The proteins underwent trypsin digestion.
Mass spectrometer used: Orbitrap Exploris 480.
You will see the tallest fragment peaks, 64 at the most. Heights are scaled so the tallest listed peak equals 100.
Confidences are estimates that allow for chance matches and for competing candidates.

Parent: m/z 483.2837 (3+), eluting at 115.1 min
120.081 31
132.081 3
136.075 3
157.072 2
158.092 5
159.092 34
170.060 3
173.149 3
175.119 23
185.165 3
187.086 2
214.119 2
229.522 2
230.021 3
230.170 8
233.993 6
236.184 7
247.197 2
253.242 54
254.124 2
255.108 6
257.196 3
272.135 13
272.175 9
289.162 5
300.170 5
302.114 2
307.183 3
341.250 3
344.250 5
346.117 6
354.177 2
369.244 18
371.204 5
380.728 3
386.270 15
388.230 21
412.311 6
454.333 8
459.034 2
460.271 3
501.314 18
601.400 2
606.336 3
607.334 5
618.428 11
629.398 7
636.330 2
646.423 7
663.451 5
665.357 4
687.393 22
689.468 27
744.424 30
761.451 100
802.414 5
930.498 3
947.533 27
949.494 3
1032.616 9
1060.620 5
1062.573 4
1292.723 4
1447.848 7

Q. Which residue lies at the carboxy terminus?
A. Arginine, i.e. R.

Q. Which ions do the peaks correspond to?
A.
  175.12 y1
  289.16 y2
  388.23 y3
  501.31 y4
  687.39 y5
  802.41 y6
  949.49 y7
  1062.57 y8
  386.27 b1
  646.42 b3
  761.45 b4
  947.53 b5
  1060.62 b6
  158.09 y1-NH3
  272.14 y2-NH3
  371.20 y3-NH3
  629.40 b3-NH3
  744.42 b4-NH3
  930.50 b5-NH3
  618.43 a3
  1032.62 a6
  214.12 internal VN
  272.18 internal WI-CO
  300.17 internal WI
  302.11 internal DW
  120.08 imm. F
  159.09 imm. W
  230.17 cleaved tag

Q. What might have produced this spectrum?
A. (tmt)-RLFDWIVNR, probability 0.99

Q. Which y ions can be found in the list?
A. y1, y2, y3, y4, y5, y6, y7 and y8.